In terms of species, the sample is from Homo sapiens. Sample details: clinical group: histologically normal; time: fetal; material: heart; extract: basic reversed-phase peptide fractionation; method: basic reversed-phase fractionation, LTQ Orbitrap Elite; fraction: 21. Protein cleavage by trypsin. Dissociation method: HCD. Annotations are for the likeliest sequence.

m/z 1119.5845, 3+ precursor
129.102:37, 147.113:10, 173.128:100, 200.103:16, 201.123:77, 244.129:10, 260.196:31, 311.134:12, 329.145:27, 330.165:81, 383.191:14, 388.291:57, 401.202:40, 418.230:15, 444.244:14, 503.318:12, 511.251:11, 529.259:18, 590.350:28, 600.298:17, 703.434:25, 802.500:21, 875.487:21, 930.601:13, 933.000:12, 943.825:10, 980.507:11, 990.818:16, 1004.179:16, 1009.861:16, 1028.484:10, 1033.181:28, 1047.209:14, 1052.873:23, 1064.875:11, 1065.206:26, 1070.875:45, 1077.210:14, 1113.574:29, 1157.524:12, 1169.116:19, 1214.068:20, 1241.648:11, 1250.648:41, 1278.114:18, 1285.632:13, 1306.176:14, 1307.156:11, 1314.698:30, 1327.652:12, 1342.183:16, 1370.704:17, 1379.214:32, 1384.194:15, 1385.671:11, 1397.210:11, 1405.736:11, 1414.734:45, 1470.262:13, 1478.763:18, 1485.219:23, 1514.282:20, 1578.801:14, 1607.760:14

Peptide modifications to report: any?
The answer is no.

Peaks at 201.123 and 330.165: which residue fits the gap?
The distance between the peaks is 129.042, which fits the residue mass of glutamate (E), 129.043.

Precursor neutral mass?
3355.732 Da = 3 × (m/z − 1.00728).

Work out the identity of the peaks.
y1-H2O	129.102
y1	147.113
a2	173.128
internal AQ	200.103
b2	201.123
internal DK	244.129
y2	260.196
internal EAQ-H2O	311.134
internal EAQ	329.145
b3	330.165
b4-H2O	383.191
y3	388.291
b4	401.202
internal LSDK	444.244
y4	503.318
b5-H2O	511.251
b5	529.259
y5	590.350
b6	600.298
y6	703.434
y7	802.500
y14++	875.487
y8	930.601
y15++	933.000
y25+++	1009.861
b17++	1028.484
y26+++	1052.873
p-H2O+++	1113.574
b19++	1157.524
y19++	1169.116
b20++	1214.068
y20-H2O++	1241.648
y20++	1250.648
b21++	1278.114
y21-NH3++	1306.176
y21++	1314.698
b22++	1327.652
y22-NH3++	1370.704
y22++	1379.214
b23++	1384.194
y23-H2O++	1405.736
y23++	1414.734
y24-NH3++	1470.262
y24++	1478.763
b25++	1485.219
y25++	1514.282
y26++	1578.801
b14	1607.760

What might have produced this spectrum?
1. SLEAQAEKYSQKEDRYEEEIKVLSDKLK, 99%